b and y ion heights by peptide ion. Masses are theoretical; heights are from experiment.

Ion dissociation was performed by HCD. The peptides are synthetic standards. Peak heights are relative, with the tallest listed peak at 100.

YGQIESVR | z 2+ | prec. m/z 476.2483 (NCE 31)
175.119 [26] (y1+), 221.092 [20] (b2+), 349.151 [33] (b3+), 361.219 [37] (y3+), 490.262 [76] (y4+), 603.346 [98] (y5+)
731.405 [26] (y6+), 788.426 [100] (y7+)

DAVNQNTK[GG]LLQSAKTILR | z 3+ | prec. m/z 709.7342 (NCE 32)
175.119 [33] (y1+), 187.071 [100] (b2+), 286.140 [41] (b3+), 288.203 [14] (y2+), 394.753 [20] (y7++), 401.287 [10] (y3+)
458.782 [11] (y8++), 502.335 [41] (y4+), 515.324 [17] (y9++), 571.866 [20] (y10++), 630.430 [21] (y5+), 692.935 [19] (y11++)
701.467 [26] (y6+), 743.459 [28] (y12++), 788.499 [81] (y7+), 800.481 [69] (y13++), 813.434 [13] (b14++), 864.510 [38] (y14++)
916.557 [85] (y8+), 921.531 [83] (y15++), 1029.641 [84] (y9+), 1142.726 [47] (y10+)

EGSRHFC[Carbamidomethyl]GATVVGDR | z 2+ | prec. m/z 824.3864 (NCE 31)
175.119 [87] (y1+), 347.167 [10] (y3+), 430.204 [25] (b4+), 446.236 [5] (y4+), 552.238 [12] (b10++), 601.772 [8] (b11++)
609.788 [12] (y11++), 651.306 [7] (b12++), 679.817 [3] (b13++), 687.838 [4] (y12++), 717.389 [4] (y7+), 737.331 [5] (b14++)
759.865 [100] (y14++), 774.410 [11] (y8+), 934.441 [20] (y9+), 1081.510 [16] (y10+), 1103.469 [4] (b10+), 1202.537 [7] (b11+)
1218.568 [29] (y11+), 1301.606 [5] (b12+), 1473.654 [62] (b14+)

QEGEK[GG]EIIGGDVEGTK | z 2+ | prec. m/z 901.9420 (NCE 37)
147.113 [23] (y1+), 248.160 [16] (y2+), 258.108 [7] (b2+), 305.182 [66] (y3+), 315.130 [6] (b3+), 434.225 [44] (y4+)
444.173 [5] (b4+), 533.293 [40] (y5+), 648.320 [8] (y6+), 705.341 [20] (y7+), 762.363 [100] (y8+), 875.447 [62] (y9+)
988.531 [33] (y10+), 1117.573 [23] (y11+), 1359.711 [6] (y12+)

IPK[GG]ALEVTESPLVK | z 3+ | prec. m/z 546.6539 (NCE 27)
147.113 [7] (y1+), 211.144 [4] (b2+), 228.663 [2] (y4++), 246.181 [5] (y2+), 319.205 [1] (b5++), 359.265 [1] (y3+)
383.727 [13] (b6++), 387.224 [19] (y7++), 433.261 [7] (b7++), 436.758 [5] (y8++), 453.282 [3] (b3+), 456.318 [16] (y4+)
483.785 [8] (b8++), 524.319 [9] (b4+), 543.350 [39] (y5+), 637.403 [13] (b5+), 672.393 [54] (y6+), 714.409 [2] (y12++)
762.935 [17] (y13++), 766.446 [73] (b6+), 773.440 [100] (y7+), 865.514 [27] (b7+), 872.509 [22] (y8+), 966.562 [3] (b8+)
1001.551 [2] (y9+)

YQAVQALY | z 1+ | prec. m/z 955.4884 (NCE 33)
182.081 [7] (y1+), 292.129 [80] (b2+), 295.165 [8] (y2+), 363.166 [100] (b3+), 462.235 [15] (b4+), 494.261 [4] (y4+)
590.293 [5] (b5+), 661.330 [14] (b6+), 774.414 [3] (b7+)

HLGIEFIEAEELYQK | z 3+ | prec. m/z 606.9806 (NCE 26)
147.113 [10] (y1+), 251.150 [3] (b2+), 275.171 [8] (y2+), 349.187 [6] (b6++), 405.729 [12] (b7++), 421.256 [4] (b4+)
438.235 [25] (y3+), 440.724 [4] (y7++), 470.250 [10] (b8++), 505.245 [2] (y8++), 505.769 [4] (b9++), 550.298 [30] (b5+)
551.319 [21] (y4+), 561.787 [2] (y9++), 570.290 [4] (b10++), 634.812 [4] (b11++), 635.322 [2] (y10++), 680.361 [26] (y5+)
697.367 [100] (b6+), 809.404 [31] (y6+), 810.451 [41] (b7+), 880.441 [47] (y7+), 939.493 [25] (b8+), 1009.484 [47] (y8+)
1122.568 [3] (y9+), 1139.573 [3] (b10+), 1268.616 [8] (b11+), 1269.636 [4] (y10+)